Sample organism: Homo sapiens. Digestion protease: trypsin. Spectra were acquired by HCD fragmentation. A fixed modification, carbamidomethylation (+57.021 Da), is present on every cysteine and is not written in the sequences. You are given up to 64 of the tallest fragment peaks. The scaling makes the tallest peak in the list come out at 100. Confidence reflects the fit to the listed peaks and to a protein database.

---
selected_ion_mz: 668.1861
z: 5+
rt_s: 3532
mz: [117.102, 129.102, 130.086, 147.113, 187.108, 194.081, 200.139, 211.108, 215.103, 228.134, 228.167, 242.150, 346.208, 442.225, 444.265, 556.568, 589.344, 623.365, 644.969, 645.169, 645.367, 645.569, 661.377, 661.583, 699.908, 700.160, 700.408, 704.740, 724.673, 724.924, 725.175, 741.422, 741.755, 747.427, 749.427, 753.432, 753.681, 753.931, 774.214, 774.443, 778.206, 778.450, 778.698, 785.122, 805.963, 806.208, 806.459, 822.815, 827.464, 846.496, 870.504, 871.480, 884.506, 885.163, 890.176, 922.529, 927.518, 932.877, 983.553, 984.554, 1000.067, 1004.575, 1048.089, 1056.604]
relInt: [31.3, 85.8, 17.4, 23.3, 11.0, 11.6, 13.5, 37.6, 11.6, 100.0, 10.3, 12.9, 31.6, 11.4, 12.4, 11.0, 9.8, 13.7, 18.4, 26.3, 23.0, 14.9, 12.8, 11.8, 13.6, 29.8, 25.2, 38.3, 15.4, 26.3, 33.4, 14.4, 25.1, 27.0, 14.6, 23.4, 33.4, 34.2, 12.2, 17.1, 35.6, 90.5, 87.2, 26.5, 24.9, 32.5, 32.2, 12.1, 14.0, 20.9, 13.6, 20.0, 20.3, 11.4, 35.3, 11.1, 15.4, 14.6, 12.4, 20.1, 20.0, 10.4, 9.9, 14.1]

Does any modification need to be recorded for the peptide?
No, there is none to report.

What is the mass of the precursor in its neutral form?
Result 3335.894 Da; calc: (m/z − 1.00728) × 5.

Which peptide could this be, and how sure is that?
VQVDVKMAILQIMKELNKRGRVLVNDAQK, probability 99%

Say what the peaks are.
y1 (147.113); y3 (346.208); y13++ (749.427); y15++ (870.504); y16+++ (623.365); y17++ (1000.067); y18++ (1056.604); y18+++ (704.740); y19+++ (747.427); y20+++ (785.122); y21+++ (822.815); y22+++ (846.496); y23+++ (890.176); y24+++ (932.877); b2 (228.134); b4 (442.225); b9 (984.554); y1-H2O (129.102); y1-NH3 (130.086); y18-NH3++ (1048.089); b2-NH3 (211.108); b12-NH3++ (661.377); a2 (200.139); internal KMAI (444.265)

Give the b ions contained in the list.
b2, b4 and b9.

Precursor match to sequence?
Calculated m/z: 668.1852; error: +1.3 ppm.

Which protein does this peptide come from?
Transcription intermediary factor 1-beta (TRIM28, Q13263), residues 291 to 319.

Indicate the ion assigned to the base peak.
At m/z 228.134 the ion is b2, which denotes the first 2 residues (VQ), charge 1+.